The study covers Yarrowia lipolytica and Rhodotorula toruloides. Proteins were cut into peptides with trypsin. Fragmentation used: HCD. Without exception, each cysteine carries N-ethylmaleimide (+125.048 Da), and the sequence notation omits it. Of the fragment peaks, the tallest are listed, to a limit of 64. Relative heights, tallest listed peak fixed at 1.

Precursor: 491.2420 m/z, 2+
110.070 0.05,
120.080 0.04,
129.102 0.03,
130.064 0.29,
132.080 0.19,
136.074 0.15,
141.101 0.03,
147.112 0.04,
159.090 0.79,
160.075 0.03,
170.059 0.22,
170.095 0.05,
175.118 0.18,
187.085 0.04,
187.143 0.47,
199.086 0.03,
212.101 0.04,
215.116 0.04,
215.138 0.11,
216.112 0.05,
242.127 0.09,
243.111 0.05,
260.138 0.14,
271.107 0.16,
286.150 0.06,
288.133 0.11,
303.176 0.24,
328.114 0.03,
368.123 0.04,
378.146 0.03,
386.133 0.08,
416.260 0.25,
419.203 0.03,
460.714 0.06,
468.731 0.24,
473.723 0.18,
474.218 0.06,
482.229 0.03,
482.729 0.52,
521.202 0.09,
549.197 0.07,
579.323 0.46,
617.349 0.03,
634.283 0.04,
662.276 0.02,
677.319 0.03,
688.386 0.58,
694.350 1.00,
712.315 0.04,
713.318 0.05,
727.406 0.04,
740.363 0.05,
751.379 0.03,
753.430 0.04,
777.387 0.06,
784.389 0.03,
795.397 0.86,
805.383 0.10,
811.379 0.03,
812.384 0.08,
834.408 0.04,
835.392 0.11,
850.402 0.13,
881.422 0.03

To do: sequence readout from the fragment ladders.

Charge 2+ and m/z 491.2420 put the neutral mass of the precursor at 980.469 Da.

y ions: C-terminus first, starting mass water plus a proton (19.018):
y1 175.118: +156.100 = R
y2 303.176: +128.058 = Q
y3 416.260: +113.084 = L/I
y4 579.323: +163.063 = Y
y5 694.350: +115.027 = D
y6 795.397: +101.047 = T
Taking the last y ion from MH+ leaves 186.08 = W

Match = WTDYLQR, mass (calc.) = 980.472 Da. Caveat: nothing in these steps tells L from I.

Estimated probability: 99%
Interpreted peaks:
- immonium Y, 136.074
- immonium W, 159.090
- y1, 175.118
- a2, 260.138
- y2-NH3, 286.150
- b2, 288.133
- y2, 303.176
- y3, 416.260
- parent-NH3²⁺, 482.729
- y4, 579.323
- y5-NH3, 677.319
- y5, 694.350
- y6-H2O, 777.387
- y6, 795.397